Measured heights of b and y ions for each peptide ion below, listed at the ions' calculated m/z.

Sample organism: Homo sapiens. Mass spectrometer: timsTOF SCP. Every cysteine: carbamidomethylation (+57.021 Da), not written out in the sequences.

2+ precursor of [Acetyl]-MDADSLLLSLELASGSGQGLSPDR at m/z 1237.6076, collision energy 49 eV
- 474.231,79 y4
- 587.315,100 y5
- 644.336,74 y6
- 675.265,71 b6
- 916.448,43 y9
- 988.466,44 b9
- 1131.539,60 y12
- 1343.676,32 b12

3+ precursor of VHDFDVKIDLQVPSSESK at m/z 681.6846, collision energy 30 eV
- 237.135,76 b2
- 352.162,79 b3
- 421.214,74 b7(2+)
- 487.761,70 y9(2+)
- 535.269,58 b9(2+)
- 614.257,42 b5
- 634.304,100 y6
- 655.841,28 b11(2+)
- 705.375,69 b12(2+)
- 713.325,91 b6
- 715.398,64 y13(2+)
- 733.373,46 y7
- 840.933,56 b15(2+)
- 841.420,43 b7
- 846.446,50 y15(2+)
- 903.960,50 y16(2+)
- 905.455,68 b16(2+)
- 974.515,79 y9
- 1089.542,41 y10

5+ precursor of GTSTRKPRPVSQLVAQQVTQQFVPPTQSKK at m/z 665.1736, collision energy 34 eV
- 344.703,100 y6(2+)
- 393.229,84 y7(2+)
- 442.757,57 b8(2+)
- 648.363,85 b12(2+)
- 704.905,48 b13(2+)
- 754.439,61 b14(2+)
- 785.452,44 y7
- 884.520,31 y8
- 1615.880,6 y14

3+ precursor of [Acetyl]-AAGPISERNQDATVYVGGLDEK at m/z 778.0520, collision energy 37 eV
- 185.092,31 b2
- 242.114,44 b3
- 276.155,45 y2
- 339.166,39 b4
- 391.182,31 y3
- 440.724,60 y8(2+)
- 452.250,31 b5
- 469.738,57 b9(2+)
- 539.282,28 b6
- 561.288,65 y5
- 591.281,54 b11(2+)
- 618.309,100 y6
- 626.799,43 b12(2+)
- 668.325,24 b7
- 677.323,29 b13(2+)
- 717.378,47 y7
- 726.857,51 b14(2+)
- 808.389,67 b15(2+)
- 824.426,24 b8
- 880.441,43 y8
- 897.437,15 y16(2+)
- 938.469,27 b9
- 940.953,38 y17(2+)
- 979.509,27 y9
- 997.495,40 y18(2+)
- 1046.021,35 y19(2+)
- 1066.528,33 b10
- 1074.532,33 y20(2+)
- 1080.557,33 y10
- 1110.051,41 y21(2+)
- 1151.594,22 y11
- 1181.555,26 b11
- 1252.592,17 b12